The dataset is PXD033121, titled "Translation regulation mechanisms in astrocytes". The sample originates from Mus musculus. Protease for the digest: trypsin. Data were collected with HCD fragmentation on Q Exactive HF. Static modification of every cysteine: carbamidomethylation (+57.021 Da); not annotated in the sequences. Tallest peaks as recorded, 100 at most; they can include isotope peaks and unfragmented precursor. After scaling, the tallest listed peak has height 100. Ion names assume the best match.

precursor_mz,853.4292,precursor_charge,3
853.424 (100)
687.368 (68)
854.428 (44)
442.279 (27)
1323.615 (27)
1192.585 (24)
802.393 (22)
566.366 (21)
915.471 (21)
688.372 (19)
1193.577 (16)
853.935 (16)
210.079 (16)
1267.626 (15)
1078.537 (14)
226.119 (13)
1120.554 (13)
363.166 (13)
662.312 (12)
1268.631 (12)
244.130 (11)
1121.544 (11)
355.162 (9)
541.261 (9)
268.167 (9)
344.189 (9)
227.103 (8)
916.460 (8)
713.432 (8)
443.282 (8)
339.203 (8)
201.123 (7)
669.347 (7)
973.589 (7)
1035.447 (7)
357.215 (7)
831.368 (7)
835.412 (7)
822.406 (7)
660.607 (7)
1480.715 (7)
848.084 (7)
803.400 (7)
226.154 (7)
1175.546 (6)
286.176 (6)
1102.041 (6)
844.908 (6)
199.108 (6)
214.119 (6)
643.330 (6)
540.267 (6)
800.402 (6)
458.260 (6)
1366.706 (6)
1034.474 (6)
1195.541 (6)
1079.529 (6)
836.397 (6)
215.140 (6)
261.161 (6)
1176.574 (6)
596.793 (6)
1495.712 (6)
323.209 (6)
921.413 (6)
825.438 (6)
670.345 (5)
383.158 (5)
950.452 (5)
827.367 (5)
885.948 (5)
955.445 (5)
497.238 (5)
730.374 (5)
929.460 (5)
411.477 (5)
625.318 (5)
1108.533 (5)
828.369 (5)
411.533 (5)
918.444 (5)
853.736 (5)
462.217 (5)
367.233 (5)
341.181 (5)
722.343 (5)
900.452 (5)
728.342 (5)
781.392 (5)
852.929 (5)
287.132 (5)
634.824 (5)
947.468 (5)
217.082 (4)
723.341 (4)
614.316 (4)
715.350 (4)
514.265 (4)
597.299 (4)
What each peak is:
853.424 → precursor+++
687.368 → y_6+
1192.585 → y_10+
802.393 → y_7+
915.471 → y_8+
688.372 → y_6+ M+1
1267.626 → b_12+
1078.537 → y_9+
226.119 → b_2-H2O+
1120.554 → b_11+
1268.631 → b_12+ M+1
244.130 → b_2+
541.261 → int. PKDAE
344.189 → y_6++
227.103 → b_2-NH3+
339.203 → b_3-H2O+
669.347 → y_6-H2O+
357.215 → b_3+
822.406 → b_15++
1480.715 → b_14+
803.400 → y_7+ M+1
1175.546 → y_10-NH3+
643.330 → b_6+
458.260 → b_4+
1366.706 → b_13+
596.793 → y_10++
1495.712 → y_13+
825.438 → b_8-H2O+
670.345 → y_6-H2O+ M+1
730.374 → b_7+
625.318 → b_12-H2O++
462.217 → y_4+
341.181 → int. DPK
287.132 → int. TGQ
597.299 → y_10++ M+1
Candidate: DKITGQSLGYGFVNYIDPKDAEK
Reliability: 0.99
Modifications: none
Formula: C115H176N28O38
Calculated monoisotopic mass: 2557.2700 Da
Error: -1.7 ppm
Cleavages seen: 14 of 22